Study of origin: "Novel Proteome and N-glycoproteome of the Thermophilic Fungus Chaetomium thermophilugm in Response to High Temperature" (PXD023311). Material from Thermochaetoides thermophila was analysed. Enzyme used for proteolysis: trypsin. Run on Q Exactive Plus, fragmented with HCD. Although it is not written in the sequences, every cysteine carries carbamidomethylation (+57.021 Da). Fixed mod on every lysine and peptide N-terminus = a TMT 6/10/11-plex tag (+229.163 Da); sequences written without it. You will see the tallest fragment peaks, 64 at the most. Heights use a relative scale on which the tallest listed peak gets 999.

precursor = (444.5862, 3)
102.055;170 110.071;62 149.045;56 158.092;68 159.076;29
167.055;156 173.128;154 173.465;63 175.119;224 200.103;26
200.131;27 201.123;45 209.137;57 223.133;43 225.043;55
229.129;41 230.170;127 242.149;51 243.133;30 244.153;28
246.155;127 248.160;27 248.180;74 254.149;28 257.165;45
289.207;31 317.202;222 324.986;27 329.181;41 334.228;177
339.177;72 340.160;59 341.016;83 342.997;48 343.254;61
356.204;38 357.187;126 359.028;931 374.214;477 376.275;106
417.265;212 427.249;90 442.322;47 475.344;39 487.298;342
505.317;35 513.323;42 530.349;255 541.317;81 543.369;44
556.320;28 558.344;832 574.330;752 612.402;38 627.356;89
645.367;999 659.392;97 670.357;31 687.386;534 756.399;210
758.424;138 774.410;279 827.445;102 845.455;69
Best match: SQLEASIQAR, 99%
Chemical formula: C53[13C]4H99N16[15N]O19; Precursor error: -3.0 ppm; Share of listed intensity explained: 74%; Protein match: Polyadenylate-binding protein (CTHT_0042990, G0SAP2); Position in protein: 477-486; Protein's organism: Chaetomium thermophilum; Measured neutral mass: 1330.737 Da; Order not fixed by the main ion series: Q2-L3
Annotated peaks:
102.055;170[immonium E] 110.071;62[?] 149.045;56[?] 158.092;68[y1-NH3] 159.076;29[int AS]
167.055;156[?] 173.128;154[int SI-CO] 173.465;63[?] 175.119;224[y1] 200.103;26[int QA]
200.131;27[?] 201.123;45[int SI] 209.137;57[?] 223.133;43[?] 225.043;55[?]
229.129;41[y2-NH3] 230.170;127[whole tag] 242.149;51[int QL] 243.133;30[int LE] 244.153;28[y4 2+]
246.155;127[y2] 248.160;27[?] 248.180;74[?] 254.149;28[?] 257.165;45[?]
289.207;31[a1] 317.202;222[b1] 324.986;27[?] 329.181;41[int SIQ] 334.228;177[?]
339.177;72[?] 340.160;59[?] 341.016;83[?] 342.997;48[?] 343.254;61[?]
356.204;38[y3-H2O] 357.187;126[y3-NH3] 359.028;931[?] 374.214;477[y3] 376.275;106[?]
417.265;212[a2] 427.249;90[b2-H2O] 442.322;47[?] 475.344;39[?] 487.298;342[y4]
505.317;35[?] 513.323;42[?] 530.349;255[a3] 541.317;81[b3-NH3] 543.369;44[?]
556.320;28[y5-H2O] 558.344;832[b3] 574.330;752[y5] 612.402;38[?] 627.356;89[y6-H2O]
645.367;999[y6] 659.392;97[a4] 670.357;31[b4-NH3] 687.386;534[b4] 756.399;210[y7-H2O]
758.424;138[b5] 774.410;279[y7] 827.445;102[b6-H2O] 845.455;69[b6]